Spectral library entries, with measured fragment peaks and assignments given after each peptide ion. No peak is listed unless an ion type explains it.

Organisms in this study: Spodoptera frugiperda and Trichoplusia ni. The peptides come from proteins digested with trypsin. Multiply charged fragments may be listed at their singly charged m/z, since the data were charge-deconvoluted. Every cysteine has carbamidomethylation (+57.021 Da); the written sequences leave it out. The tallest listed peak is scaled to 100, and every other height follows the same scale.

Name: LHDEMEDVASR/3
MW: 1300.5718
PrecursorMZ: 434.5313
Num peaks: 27
110.07 25 imm H
112.09 5 imm R-NH3
158.09 19 y1-NH3+
175.12 75 y1+
245.12 12 y2-NH3+
251.15 45 b2+
262.15 24 y2+
315.18 7 y3-H2O+
316.16 7 y3-NH3+
333.19 100 y3+
348.17 5 b3-H2O+
366.18 23 b3+
376.12 3 internal DEM
382.14 7 internal HDE
432.26 36 y4+
467.22 6 a4+
477.21 4 b4-H2O+
495.22 41 b4+
513.18 4 internal HDEM
529.28 3 y5-H2O+
547.28 36 y5+
598.26 3 a5+
626.26 17 b5+
658.31 8 y6-H2O+
676.32 7 y6+
755.30 6 b6+
870.33 14 b7+
Confidence: 99%

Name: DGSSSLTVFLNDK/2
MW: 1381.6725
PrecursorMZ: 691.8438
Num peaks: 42
120.08 52 imm F
129.10 79 y1-H2O+
130.09 20 y1-NH3+
145.06 29 a2+
147.08 14 internal SS-CO
147.11 42 y1+
157.06 24 internal SS-H2O
173.06 60 b2+
173.13 21 internal SL-CO
175.07 16 internal SS
183.11 9 internal SL-H2O
187.14 6 internal LT-CO
197.13 10 internal LT-H2O
201.12 41 internal SL
215.14 11 internal LT
219.15 16 internal VF-CO
228.13 9 internal LN
230.08 7 internal ND
232.09 19 a3+
233.16 16 internal FL-CO
242.08 48 b3-H2O+
244.13 6 y2-H2O+
247.14 14 internal VF
260.09 36 b3+
261.16 14 internal FL
262.14 41 y2+
288.16 12 internal SSL
329.11 24 b4-H2O+
348.19 22 internal TVF
359.16 30 y3-NH3+
376.18 85 y3+
416.14 14 b5-H2O+
461.27 6 internal LTVF
472.24 9 y4-NH3+
489.27 60 y4+
619.31 10 y5-NH3+
636.34 100 y5+
735.40 41 y6+
836.45 81 y7+
949.54 28 y8+
1036.57 26 y9+
1123.60 14 y10+
Confidence: 99%

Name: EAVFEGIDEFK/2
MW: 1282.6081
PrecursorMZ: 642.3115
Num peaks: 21
120.08 100 imm F
129.10 22 y1-H2O+
130.09 14 y1-NH3+
147.11 28 y1+
173.09 30 a2+
183.08 18 b2-H2O+
201.09 52 b2+
282.14 12 b3-H2O+
294.18 27 y2+
300.15 10 b3+
334.14 9 internal FEG
405.21 11 y3-H2O+
415.18 6 internal EGID
423.22 8 y3+
538.25 17 y4+
651.34 3 y5+
708.36 40 y6+
819.39 12 y7-H2O+
837.40 23 y7+
984.47 28 y8+
1083.53 6 y9+
Confidence: 99%